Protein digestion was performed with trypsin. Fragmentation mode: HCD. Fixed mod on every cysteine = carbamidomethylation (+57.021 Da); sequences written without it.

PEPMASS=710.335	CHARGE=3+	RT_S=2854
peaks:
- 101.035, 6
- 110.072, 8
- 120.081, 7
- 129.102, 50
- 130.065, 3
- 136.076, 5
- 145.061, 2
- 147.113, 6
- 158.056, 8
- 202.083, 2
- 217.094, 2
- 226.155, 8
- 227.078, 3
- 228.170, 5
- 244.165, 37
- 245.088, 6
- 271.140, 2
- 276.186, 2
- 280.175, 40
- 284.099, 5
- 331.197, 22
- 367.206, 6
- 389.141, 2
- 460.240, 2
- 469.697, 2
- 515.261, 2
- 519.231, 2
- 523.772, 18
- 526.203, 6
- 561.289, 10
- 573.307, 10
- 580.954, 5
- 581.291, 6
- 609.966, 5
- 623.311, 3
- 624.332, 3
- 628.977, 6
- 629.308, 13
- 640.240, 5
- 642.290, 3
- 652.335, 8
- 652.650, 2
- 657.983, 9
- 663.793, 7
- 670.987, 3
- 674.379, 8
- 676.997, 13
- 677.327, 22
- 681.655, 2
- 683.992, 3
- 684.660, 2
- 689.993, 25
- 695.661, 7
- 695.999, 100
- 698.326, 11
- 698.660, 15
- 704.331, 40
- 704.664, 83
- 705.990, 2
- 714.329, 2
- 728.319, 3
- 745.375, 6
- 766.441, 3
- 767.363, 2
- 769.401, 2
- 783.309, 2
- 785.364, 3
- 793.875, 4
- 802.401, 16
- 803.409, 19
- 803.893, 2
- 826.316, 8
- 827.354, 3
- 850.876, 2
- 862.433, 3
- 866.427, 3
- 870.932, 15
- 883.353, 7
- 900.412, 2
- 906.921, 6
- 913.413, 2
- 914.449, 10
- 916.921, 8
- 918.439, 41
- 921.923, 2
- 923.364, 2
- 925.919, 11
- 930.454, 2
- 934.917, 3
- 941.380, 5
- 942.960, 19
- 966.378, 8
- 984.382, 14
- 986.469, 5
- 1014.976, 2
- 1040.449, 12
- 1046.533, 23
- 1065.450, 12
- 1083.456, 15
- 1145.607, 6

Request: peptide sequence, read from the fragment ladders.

Taking the precursor at m/z 710.335 with its charge of 3+, we get a neutral mass of 2127.983 Da.

Here is the y series, read from the C-terminus and starting from water plus a proton (19.018):
y1 147.113: +128.095 = K
y2 244.165: +97.052 = P
y3 331.197: +87.032 = S
y4 460.240: +129.043 = E
y5 561.289: +101.049 = T
y6 674.379: +113.090 = L/I
y7 803.409: +129.030 = E
y8 918.439: +115.030 = D
y9 1046.533: +128.094 = K
y10 1145.607: +99.074 = V
Going from the last y ion to the whole peptide (MH+): 983.38 = unidentified residues

b series read N-terminus first; origin at a proton (1.007):
b1 101.035: +100.028 = G with the terminal +43.01
b2 158.056: +57.021 = G
b3 245.088: +87.032 = S
b5 389.141: +144.053 = a gap (could be G + S, in either order)
b6 526.203: +137.062 = H
b7 640.240: +114.037 = N
b8 826.316: +186.076 = W
b9 883.353: +57.037 = G
b10 984.382: +101.029 = T
b11 1083.456: +99.074 = V

From these steps alone: (carb)-GGS[144.053 Da]HNWGTVKDELTESPK. Each L may be isoleucine.

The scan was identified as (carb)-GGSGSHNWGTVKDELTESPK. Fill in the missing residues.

144.053 = GS (calculated 144.053)
Whole peptide: calculated 2127.982 Da, measured 2127.983.

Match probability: 99%
Identified fragments:
101.035: b1
110.072: immonium H
129.102: y1-H2O
145.061: internal GS
147.113: y1
158.056: b2
202.083: internal GSG
217.094: a3
226.155: y2-H2O
227.078: b3-H2O
228.170: internal VK
244.165: y2
245.088: b3
284.099: b4-H2O
331.197: y3
389.141: b5
460.240: y4
515.261: y9-NH3^2+
523.772: y9^2+
526.203: b6
561.289: y5
573.307: y10^2+
628.977: y17^3+
629.308: y17^3+ M+1
640.240: b7
652.335: y12^2+
657.983: y18^3+
663.793: b13^2+
674.379: y6
704.331: parent-H2O^3+
704.664: parent-NH3^3+
728.319: b14^2+
745.375: y13^2+
793.875: y14-NH3^2+
802.401: y14^2+
803.409: y7
826.316: b8
870.932: y15^2+
883.353: b9
914.449: y16^2+
918.439: y8
934.917: b18-NH3^2+
942.960: y17^2+
966.378: b10-H2O
984.382: b10
986.469: y18^2+
1014.976: y19^2+
1046.533: y9
1065.450: b11-H2O
1083.456: b11
1145.607: y10